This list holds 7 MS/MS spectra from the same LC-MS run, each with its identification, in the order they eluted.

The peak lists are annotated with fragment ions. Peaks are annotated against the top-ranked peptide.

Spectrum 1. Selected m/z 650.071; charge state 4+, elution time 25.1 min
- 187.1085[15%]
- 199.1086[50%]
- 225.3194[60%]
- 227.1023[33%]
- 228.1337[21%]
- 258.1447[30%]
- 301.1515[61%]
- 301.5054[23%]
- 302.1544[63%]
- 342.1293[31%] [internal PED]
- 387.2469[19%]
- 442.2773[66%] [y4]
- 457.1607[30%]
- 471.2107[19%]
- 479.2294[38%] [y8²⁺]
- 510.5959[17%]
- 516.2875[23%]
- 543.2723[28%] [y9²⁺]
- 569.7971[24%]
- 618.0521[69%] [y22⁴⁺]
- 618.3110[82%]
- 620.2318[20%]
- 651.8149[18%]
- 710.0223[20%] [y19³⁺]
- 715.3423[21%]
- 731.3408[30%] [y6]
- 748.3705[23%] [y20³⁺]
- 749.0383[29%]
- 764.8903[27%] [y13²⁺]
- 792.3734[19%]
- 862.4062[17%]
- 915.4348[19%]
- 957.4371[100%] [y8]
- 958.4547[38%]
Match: AGPEDDVAAKDVKTDKPEC(cam)EPVAR 0.90

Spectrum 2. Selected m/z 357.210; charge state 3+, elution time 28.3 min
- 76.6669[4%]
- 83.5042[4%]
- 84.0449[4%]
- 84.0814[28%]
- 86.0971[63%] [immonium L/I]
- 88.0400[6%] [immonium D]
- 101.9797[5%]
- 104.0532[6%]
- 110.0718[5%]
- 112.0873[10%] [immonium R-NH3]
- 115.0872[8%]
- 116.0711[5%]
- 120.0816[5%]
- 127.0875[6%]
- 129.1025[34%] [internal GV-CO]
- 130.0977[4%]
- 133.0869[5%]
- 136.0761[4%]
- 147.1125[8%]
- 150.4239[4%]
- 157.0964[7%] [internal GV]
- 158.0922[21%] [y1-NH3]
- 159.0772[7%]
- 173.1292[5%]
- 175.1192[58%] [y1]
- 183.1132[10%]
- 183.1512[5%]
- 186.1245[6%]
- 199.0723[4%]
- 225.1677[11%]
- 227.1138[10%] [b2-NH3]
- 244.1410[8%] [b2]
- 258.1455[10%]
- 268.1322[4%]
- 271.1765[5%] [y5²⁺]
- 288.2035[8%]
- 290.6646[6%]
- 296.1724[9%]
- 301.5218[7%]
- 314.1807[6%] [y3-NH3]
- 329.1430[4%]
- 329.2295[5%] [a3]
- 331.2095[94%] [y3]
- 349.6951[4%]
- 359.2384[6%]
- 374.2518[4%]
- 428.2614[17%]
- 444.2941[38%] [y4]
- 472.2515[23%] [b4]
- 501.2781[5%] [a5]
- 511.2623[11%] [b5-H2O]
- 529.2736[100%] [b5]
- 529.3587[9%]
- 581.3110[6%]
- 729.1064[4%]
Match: SRLDGPIGVR 0.99

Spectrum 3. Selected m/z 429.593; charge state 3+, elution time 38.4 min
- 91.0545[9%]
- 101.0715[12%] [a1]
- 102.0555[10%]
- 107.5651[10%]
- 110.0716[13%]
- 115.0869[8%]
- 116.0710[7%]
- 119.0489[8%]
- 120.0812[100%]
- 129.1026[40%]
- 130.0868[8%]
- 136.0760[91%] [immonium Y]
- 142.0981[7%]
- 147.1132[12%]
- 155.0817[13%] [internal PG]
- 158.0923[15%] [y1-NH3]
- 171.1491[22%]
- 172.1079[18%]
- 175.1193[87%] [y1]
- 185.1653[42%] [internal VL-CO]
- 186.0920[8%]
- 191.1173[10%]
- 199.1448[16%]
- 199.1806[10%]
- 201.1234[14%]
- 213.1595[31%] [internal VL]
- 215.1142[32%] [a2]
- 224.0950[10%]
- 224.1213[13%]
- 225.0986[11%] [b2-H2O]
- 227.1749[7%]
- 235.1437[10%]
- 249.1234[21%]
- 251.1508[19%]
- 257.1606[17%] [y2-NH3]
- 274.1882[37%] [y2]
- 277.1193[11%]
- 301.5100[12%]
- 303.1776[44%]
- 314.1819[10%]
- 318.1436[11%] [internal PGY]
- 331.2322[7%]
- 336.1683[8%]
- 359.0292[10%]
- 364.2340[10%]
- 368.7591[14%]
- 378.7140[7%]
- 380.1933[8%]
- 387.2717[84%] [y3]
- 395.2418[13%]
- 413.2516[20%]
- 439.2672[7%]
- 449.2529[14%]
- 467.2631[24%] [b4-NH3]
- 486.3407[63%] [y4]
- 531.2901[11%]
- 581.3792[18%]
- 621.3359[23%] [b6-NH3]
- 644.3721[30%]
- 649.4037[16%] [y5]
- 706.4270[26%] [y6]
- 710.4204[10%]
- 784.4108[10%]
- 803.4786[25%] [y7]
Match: QNKLPGYVLVR 0.99

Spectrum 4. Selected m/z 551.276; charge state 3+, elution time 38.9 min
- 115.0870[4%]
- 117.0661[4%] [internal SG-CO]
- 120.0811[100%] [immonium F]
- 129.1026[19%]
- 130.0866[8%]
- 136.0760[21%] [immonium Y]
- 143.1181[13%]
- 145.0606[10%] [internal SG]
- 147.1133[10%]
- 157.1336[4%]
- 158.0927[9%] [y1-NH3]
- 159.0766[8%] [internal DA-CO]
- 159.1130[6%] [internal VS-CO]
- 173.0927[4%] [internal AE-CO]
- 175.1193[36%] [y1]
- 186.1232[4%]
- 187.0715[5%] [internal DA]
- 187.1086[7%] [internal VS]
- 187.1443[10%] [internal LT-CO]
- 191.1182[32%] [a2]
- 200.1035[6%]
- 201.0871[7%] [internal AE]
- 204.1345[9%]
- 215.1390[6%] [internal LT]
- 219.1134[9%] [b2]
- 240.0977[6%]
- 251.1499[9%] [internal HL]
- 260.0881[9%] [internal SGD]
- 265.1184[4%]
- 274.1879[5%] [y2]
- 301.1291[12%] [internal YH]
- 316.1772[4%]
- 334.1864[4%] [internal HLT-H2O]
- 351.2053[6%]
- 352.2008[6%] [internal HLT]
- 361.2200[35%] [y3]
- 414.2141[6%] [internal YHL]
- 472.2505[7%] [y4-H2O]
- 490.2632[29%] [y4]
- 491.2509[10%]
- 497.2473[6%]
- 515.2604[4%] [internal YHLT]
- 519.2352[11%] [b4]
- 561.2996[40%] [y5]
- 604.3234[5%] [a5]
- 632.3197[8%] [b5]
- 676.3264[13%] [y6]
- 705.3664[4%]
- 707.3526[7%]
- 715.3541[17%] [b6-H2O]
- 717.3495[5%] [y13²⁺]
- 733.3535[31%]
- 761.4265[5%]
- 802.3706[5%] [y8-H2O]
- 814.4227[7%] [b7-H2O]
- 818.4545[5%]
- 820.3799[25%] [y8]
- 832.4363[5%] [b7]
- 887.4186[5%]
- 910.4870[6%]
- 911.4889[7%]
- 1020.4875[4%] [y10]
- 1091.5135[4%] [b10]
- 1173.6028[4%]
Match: AFYHLTVSGDAESVR 0.99

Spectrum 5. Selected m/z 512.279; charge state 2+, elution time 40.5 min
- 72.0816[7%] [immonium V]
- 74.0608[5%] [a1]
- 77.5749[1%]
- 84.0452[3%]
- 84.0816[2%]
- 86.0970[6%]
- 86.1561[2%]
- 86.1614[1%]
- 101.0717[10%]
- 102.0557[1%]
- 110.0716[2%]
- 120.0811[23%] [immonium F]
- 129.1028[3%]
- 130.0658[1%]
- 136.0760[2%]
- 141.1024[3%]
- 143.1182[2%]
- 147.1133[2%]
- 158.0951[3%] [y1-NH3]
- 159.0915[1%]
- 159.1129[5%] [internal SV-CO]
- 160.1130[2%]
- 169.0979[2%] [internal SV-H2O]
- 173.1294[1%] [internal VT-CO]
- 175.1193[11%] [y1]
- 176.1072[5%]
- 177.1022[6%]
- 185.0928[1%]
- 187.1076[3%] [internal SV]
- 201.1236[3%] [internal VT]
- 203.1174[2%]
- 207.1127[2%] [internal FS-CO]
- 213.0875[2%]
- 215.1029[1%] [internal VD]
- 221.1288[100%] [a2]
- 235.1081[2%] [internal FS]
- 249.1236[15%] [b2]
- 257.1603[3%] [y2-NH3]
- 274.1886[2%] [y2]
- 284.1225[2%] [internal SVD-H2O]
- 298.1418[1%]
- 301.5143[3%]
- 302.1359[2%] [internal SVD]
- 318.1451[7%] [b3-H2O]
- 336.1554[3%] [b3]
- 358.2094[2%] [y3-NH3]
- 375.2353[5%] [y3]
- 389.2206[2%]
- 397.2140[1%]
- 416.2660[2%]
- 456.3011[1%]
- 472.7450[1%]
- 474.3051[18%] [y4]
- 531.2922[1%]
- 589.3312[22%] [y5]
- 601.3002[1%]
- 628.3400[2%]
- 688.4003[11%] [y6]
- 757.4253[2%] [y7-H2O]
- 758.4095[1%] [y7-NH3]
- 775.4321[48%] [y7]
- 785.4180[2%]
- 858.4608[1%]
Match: TFSVDVTVR 0.99

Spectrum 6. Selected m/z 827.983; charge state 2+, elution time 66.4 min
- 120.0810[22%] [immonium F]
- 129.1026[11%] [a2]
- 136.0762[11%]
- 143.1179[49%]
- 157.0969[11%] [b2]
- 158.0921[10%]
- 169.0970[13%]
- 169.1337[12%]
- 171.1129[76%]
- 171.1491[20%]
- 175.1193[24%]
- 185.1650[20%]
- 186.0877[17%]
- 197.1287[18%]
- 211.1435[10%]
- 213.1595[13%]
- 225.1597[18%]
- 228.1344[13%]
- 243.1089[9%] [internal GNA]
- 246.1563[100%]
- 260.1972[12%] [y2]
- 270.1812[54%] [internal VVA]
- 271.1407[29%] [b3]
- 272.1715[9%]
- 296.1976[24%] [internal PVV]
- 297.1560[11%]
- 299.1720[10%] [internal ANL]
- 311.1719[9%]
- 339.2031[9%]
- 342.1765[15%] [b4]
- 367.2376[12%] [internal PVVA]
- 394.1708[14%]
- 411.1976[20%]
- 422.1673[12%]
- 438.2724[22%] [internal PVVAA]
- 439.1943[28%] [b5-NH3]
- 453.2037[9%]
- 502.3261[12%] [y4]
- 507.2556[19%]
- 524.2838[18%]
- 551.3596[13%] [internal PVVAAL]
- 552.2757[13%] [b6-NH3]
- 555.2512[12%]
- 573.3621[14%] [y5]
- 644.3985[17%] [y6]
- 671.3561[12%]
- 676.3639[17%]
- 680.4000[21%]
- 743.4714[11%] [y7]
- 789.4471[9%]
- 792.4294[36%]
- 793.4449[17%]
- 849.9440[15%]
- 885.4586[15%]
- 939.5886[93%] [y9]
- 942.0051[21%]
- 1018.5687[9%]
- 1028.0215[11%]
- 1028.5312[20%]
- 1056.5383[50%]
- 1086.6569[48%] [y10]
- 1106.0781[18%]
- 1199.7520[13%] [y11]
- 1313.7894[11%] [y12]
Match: VGNANLFPVVAALELK 0.99

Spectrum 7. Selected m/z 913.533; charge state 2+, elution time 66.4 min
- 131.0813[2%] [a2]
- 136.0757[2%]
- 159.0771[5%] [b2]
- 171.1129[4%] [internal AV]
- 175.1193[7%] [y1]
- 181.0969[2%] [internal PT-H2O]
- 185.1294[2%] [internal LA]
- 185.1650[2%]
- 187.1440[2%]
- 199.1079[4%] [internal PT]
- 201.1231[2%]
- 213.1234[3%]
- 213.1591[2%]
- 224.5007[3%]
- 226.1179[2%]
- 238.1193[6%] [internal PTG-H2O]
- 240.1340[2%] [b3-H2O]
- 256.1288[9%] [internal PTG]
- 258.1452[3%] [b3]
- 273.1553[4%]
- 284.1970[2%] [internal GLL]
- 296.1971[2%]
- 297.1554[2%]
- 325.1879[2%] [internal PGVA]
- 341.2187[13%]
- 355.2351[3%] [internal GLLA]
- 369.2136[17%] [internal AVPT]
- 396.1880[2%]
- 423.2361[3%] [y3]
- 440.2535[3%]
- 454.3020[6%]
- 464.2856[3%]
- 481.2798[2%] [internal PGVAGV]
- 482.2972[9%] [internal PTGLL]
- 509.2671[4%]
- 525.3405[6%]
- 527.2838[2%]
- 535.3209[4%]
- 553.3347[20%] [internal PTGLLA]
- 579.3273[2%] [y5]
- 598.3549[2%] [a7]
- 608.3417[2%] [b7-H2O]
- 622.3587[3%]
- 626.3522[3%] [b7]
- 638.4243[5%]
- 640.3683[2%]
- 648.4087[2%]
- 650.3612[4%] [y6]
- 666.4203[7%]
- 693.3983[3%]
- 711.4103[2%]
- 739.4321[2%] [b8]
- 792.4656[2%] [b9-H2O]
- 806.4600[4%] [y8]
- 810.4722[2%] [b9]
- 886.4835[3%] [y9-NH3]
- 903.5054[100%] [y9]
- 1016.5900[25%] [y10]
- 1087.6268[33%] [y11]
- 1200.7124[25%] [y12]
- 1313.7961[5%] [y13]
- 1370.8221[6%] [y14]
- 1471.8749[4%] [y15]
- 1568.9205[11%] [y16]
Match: SAVPTGLLALPGVAGVFTR 0.99

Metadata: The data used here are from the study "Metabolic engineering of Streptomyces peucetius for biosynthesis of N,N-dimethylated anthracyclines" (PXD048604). The sample derives from Streptomyces peucetius subsp. caesius. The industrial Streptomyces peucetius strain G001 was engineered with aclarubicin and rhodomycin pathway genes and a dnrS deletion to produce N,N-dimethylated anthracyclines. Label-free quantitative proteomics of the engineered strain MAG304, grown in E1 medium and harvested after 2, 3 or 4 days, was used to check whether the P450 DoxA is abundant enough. Cleaved with trypsin. The mass spectrometer used was Q Exactive HF, with HCD as the fragmentation method.